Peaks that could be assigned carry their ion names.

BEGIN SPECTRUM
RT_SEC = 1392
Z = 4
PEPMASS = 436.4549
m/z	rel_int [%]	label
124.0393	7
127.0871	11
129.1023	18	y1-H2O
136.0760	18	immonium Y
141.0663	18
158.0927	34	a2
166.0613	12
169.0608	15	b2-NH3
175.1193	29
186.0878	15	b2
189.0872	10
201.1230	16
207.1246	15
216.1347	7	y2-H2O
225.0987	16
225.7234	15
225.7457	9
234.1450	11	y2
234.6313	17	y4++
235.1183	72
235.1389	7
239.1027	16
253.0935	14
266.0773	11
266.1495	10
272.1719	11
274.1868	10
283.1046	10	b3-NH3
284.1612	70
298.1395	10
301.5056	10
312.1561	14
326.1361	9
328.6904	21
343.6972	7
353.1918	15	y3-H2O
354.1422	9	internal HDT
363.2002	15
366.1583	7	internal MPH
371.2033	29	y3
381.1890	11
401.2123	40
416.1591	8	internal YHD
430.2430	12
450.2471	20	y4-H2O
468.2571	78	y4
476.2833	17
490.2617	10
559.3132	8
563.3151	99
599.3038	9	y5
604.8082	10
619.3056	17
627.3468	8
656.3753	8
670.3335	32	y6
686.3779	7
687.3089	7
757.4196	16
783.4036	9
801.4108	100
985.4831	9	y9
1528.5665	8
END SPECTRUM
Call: NANSAYHDTVAMPHSK [probable, 90%]
PTMs: none; Formula: C73H111N23O25S; Calculated mass: 1741.7842 Da; Mass error: +3.6 ppm; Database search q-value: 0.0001; Precursor neutral mass: 1741.790 Da; Residues the ladder does not order: N1-A2, N3-H7, D8-V10, S15-K16

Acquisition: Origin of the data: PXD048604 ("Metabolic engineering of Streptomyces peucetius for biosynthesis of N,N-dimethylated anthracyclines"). The sample derives from Streptomyces peucetius subsp. caesius. Protease used: trypsin. MS instrument: Q Exactive HF | fragmentation: HCD.